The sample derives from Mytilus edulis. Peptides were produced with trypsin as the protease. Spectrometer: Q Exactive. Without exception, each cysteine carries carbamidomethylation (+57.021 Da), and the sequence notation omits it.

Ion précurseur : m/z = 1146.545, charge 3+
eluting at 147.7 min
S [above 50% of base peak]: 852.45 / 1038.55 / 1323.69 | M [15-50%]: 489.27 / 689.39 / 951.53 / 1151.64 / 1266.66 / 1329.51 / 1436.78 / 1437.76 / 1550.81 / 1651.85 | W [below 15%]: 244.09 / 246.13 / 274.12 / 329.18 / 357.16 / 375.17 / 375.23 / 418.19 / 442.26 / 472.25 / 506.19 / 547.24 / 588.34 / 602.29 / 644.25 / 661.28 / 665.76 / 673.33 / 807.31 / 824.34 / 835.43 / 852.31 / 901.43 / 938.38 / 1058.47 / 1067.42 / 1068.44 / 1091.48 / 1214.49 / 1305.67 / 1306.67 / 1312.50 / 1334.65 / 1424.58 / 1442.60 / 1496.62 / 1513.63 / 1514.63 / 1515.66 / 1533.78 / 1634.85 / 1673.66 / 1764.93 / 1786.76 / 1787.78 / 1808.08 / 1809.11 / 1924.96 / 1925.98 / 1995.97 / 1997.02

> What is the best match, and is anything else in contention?
SKSDENYNEFDIACLTNLGDLSVYTVNSLR, high, 99%

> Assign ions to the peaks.
244.09 -> internal EN | 274.12 -> b5++ | 329.18 -> internal LTN | 357.16 -> internal CLT-H2O | 375.17 -> internal CLT | 375.23 -> y3+ | 418.19 -> b4+ | 442.26 -> internal LTNL | 472.25 -> y4-NH3+ | 489.27 -> y4+ | 506.19 -> internal NEFD | 547.24 -> b5+ | 588.34 -> y5+ | 644.25 -> b6-NH3+ | 661.28 -> b6+ | 689.39 -> y6+ | 807.31 -> b7-NH3+ | 824.34 -> b7+ | 835.43 -> y7-NH3+ | 852.45 -> y7+ | 938.38 -> b8+ | 951.53 -> y8+ | 1038.55 -> y9+ | 1067.42 -> b9+ | 1151.64 -> y10+ | 1214.49 -> b10+ | 1266.66 -> y11+ | 1305.67 -> y12-H2O+ | 1306.67 -> y12-NH3+ | 1312.50 -> b11-NH3+ | 1323.69 -> y12+ | 1329.51 -> b11+ | 1424.58 -> b12-H2O+ | 1436.78 -> y13+ | 1442.60 -> b12+ | 1496.62 -> b13-NH3+ | 1513.63 -> b13+ | 1514.63 -> b13+ isotope | 1533.78 -> y14-NH3+ | 1550.81 -> y14+ | 1634.85 -> y15-NH3+ | 1651.85 -> y15+ | 1673.66 -> b14+ | 1764.93 -> y16+ | 1786.76 -> b15+ | 1924.96 -> y17+ | 1925.98 -> y17+ isotope

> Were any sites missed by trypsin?
The chain stayed uncut after K2, which makes 1.

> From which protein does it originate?
LLGL (MEDL_1869, A0A8S3PRL2), residues 1068 to 1097 (shared; other genes: 1).

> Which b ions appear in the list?
b4, b5, b6, b7, b8, b9, b10, b11, b12, b13, b14 and b15.

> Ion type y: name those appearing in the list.
y3, y4, y5, y6, y7, y8, y9, y10, y11, y12, y13, y14, y15, y16 and y17.